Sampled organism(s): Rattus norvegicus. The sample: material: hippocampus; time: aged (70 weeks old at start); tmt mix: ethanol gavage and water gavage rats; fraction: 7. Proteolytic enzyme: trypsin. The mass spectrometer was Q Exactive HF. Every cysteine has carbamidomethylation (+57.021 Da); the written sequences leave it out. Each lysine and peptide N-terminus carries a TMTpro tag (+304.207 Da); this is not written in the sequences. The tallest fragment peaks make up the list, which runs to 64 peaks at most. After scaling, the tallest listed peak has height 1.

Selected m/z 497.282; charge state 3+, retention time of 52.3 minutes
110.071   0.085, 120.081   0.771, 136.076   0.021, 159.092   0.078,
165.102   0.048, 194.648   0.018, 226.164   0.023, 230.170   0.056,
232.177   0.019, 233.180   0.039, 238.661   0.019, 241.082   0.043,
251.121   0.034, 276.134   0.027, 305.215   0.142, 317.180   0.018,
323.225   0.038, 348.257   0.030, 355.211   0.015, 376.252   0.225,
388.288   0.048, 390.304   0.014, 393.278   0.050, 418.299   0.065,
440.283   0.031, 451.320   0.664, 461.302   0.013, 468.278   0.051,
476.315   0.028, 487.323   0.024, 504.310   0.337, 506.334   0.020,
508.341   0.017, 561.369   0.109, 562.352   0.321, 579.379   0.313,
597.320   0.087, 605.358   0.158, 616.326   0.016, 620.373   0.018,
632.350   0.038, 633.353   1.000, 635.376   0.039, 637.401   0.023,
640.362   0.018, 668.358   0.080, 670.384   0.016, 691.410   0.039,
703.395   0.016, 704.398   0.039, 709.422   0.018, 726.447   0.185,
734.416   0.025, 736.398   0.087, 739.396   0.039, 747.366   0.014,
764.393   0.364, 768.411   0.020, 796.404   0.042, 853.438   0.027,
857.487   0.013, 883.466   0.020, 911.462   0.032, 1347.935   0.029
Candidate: AQEMFQK (almost certain)
Mods: only the fixed ones | Chemical formula: C54[13C]14H110N12[15N]4O18S | Theoretical neutral mass: 1488.8256 Da | Bond coverage: 6 of 6 | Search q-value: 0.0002 | Order taken from the database: none
Ion assignments: {"120.08": "immonium F", "226.16": "y1++", "276.13": "internal FQ", "305.22": "tag ion", "348.26": "a1", "355.21": "y3-NH3++", "376.25": "b1", "451.32": "y1", "476.32": "a2", "504.31": "b2", "561.37": "y2-H2O", "562.35": "y2-NH3", "579.38": "y2", "605.36": "a3", "616.33": "b3-NH3", "633.35": "b3", "709.42": "y3-NH3", "726.45": "y3", "736.40": "a4", "747.37": "b4-NH3", "764.39": "b4", "857.49": "y4", "883.47": "a5", "911.46": "b5"}